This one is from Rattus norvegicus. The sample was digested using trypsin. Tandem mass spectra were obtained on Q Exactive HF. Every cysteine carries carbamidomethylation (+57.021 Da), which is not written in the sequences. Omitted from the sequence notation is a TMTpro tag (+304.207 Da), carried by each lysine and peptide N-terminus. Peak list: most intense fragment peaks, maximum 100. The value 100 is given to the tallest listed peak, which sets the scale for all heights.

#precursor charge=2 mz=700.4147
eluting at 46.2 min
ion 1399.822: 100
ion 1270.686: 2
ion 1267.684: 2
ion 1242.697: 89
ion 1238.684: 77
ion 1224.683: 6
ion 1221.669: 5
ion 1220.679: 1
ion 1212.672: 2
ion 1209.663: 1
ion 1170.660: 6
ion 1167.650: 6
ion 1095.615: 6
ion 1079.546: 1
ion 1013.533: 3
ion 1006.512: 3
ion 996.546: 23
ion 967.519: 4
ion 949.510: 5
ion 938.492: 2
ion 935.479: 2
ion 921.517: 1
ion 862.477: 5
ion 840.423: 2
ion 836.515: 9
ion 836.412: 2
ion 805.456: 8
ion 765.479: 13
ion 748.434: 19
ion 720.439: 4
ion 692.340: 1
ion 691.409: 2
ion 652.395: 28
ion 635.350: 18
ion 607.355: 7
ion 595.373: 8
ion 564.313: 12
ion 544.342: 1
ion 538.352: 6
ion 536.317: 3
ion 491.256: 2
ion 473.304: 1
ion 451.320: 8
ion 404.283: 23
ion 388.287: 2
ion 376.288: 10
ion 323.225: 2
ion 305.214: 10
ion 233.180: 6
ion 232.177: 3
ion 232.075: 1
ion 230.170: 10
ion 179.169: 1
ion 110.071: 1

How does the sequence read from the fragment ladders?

Precursor (2+) at m/z 700.4147: neutral mass 1398.815 Da.

y series read C-terminus first; origin at water plus a proton (19.018):
y1 451.320: +432.302 = K(+304.21)
y2 538.352: +87.032 = S
y3 595.373: +57.021 = G
y4 652.395: +57.022 = G
y5 765.479: +113.084 = L/I
y6 836.515: +71.036 = A
y7 996.546: +160.031 = C(+57.02)
End of the y ladder to MH+: 403.28 = V with the terminal +304.21

b series, N-terminal residue first, counted from a proton (1.007):
b1 404.283: +403.276 = V with the terminal +304.21
b2 564.313: +160.030 = C(+57.02)
b3 635.350: +71.037 = A
b4 748.434: +113.084 = L/I
b5 805.456: +57.022 = G
b6 862.477: +57.021 = G
b7 949.510: +87.033 = S
Mass difference, last b ion to MH+ minus H2O: 432.30 = K(+304.21)

The matching sequence is VCALGGSK, which has a calculated mass of 1398.815 Da. Caveat: nothing in these steps tells L from I.

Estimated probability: 0.99
Fragment assignments:
1399.822: p
652.395: y4
996.546: y7
404.283: b1
748.434: b4
635.350: b3
765.479: y5
564.313: b2
305.214: whole tag
376.288: a1
836.515: y6
595.373: y3
805.456: b5
451.320: y1
607.355: a3
538.352: y2
862.477: b6
949.510: b7
720.439: a4
536.317: a2
691.409: p-18^2+
921.517: a7